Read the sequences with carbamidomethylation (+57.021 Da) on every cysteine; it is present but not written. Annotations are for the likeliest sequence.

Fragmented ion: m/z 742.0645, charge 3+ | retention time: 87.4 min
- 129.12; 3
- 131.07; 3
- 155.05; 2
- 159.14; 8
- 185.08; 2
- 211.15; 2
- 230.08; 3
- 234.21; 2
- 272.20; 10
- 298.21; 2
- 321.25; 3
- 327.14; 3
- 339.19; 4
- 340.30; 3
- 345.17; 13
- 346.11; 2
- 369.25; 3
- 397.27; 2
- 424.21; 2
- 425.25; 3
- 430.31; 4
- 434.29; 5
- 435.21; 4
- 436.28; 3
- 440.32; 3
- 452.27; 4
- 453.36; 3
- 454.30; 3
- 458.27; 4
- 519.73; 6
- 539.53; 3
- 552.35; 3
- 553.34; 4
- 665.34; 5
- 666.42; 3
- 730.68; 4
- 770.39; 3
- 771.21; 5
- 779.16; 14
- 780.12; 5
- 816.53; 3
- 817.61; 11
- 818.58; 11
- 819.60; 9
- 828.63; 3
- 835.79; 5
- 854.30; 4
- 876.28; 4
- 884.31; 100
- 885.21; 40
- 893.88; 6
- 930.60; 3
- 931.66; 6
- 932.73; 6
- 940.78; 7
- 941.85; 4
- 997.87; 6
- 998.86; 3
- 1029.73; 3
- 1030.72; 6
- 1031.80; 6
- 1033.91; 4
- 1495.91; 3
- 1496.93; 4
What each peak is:
- 131.07: a2+
- 159.14: b2+
- 230.08: b3+
- 272.20: y2+
- 327.14: b4-H2O+
- 345.17: b4+
- 440.32: b5-H2O+
- 458.27: b5+
- 730.68: y12++
- 779.16: y13++
- 884.31: y15++
- 940.78: y16++
- 1495.91: b15-H2O+
Proposed peptide: SAADIPLPPVADRLPFYEPR, high
Error: +1.3 ppm; Intensity explained: 42%; Protein: Uncharacterized protein (TGME49_246720, A0A125YIW9); Residues: 235-254; Species: Toxoplasma gondii; Precursor neutral mass: 2223.172 Da; Order not fixed by the main ion series: S1-A2, P6-L7, P9-E18, P19-R20

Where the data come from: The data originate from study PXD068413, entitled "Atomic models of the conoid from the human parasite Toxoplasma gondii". The biological material was derived from Toxoplasma gondii. The proteins had been digested by trypsin. The spectra were recorded on Orbitrap Eclipse. MS2 resolution: low (0.5 m/z tolerance).